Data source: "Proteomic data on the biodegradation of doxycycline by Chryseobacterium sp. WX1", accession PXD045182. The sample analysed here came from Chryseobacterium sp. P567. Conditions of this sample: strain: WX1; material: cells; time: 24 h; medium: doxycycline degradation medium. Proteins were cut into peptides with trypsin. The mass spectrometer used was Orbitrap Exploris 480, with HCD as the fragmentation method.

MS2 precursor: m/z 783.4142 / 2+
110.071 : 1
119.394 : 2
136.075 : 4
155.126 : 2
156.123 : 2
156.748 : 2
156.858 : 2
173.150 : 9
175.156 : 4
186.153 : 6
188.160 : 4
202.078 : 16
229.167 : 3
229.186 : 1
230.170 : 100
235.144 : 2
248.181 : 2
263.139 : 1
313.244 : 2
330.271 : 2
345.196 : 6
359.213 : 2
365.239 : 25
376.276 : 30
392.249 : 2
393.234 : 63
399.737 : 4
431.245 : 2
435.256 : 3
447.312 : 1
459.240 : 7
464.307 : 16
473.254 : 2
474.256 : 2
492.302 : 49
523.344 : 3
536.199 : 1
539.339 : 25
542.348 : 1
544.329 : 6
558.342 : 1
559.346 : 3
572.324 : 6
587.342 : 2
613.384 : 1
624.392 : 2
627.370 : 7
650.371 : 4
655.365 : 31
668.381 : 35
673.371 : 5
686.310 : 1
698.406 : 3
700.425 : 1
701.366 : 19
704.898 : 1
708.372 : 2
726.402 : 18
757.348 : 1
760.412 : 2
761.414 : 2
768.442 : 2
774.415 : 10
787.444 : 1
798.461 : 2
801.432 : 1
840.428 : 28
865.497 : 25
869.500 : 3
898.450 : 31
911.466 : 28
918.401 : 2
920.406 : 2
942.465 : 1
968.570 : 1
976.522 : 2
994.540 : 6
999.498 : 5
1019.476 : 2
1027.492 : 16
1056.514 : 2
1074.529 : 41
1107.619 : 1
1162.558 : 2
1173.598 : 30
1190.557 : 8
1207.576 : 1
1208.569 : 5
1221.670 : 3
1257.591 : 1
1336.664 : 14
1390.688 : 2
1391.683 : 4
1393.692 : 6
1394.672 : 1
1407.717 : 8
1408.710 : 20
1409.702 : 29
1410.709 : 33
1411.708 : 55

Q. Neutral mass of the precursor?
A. In daltons, 1564.814, from (m/z − 1.00728) × 2.

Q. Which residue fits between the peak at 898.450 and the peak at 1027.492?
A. The step is 129.042; glutamate (E) has residue mass 129.043 and matches it.

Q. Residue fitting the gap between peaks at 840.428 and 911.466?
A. The peaks are 71.038 apart, matching alanine (A) with residue mass 71.037.

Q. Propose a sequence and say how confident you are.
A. (tmt)-YVYAGDEYK(tmt)
ID confidence: 99%

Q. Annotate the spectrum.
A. y1 (376.276), y2 (539.339), y3 (668.381), y5 (840.428), y6 (911.466), y7 (1074.529), y8 (1173.598), b1 (393.234), b2 (492.302), b3 (655.365), b4 (726.402), b6 (898.450), b7 (1027.492), b8 (1190.557), y3-H2O (650.371), y7-H2O (1056.514), a1 (365.239), a2 (464.307), a3 (627.370), a4 (698.406), a7 (999.498), a8 (1162.558), precursor-H2O^2 (774.415), int VY-CO (235.144), int VY (263.139), imm(Y) (136.075), intact tag (230.170)

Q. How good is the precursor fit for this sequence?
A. By calculation the m/z is 783.4162, which means an error of -2.6 ppm.

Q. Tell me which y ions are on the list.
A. y1, y2, y3, y5, y6, y7 and y8.

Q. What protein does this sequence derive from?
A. Uncharacterized protein (EG352_19655, A0A1Z3W8G5, Chryseobacterium indologenes), residues 69 to 77 (not unique: other genes encoding it, 1).

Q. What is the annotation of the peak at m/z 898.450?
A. m/z 898.450 is labelled b6, which refers to the first 6 residues (YVYAGD), charge 1+.